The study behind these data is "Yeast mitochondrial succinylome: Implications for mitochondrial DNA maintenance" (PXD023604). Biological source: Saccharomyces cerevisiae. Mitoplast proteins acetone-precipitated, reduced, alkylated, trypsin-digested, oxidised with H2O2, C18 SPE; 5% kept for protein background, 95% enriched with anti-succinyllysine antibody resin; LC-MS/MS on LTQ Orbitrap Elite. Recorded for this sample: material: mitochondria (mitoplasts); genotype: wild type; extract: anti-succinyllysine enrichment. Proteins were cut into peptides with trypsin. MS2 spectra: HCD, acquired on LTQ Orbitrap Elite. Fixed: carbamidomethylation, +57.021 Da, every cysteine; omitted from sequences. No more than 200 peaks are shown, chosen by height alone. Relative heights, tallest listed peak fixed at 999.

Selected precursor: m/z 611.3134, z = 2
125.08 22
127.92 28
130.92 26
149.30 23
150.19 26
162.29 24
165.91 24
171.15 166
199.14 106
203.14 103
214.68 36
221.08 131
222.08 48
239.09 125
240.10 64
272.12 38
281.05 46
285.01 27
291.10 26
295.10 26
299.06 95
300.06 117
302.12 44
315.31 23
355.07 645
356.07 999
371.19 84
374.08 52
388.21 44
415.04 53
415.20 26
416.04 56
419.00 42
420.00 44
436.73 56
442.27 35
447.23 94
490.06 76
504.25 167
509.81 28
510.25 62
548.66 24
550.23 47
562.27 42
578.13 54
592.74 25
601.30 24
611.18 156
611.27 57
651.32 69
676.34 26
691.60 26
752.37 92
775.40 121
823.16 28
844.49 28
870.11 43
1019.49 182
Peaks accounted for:
- y2, 203.14
- y4, 447.23
- y5, 504.25
- y6, 651.32
- y7, 752.37
- b2, 199.14
- b4, 371.19
- b8, 775.40
- b10, 1019.49
- a2, 171.15
- internal-VGD, 272.12
- internal-GPM(+15.99), 302.12
- internal-GPM(+15.99)L, 415.20
Proposed peptides:
* VVGDVTFGPM(+15.99)LA [confident, 99%]
Precursor mass error: +0.9 ppm | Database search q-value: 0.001 | Measured neutral mass: 1220.612 Da | Termini: one end was not made by the enzyme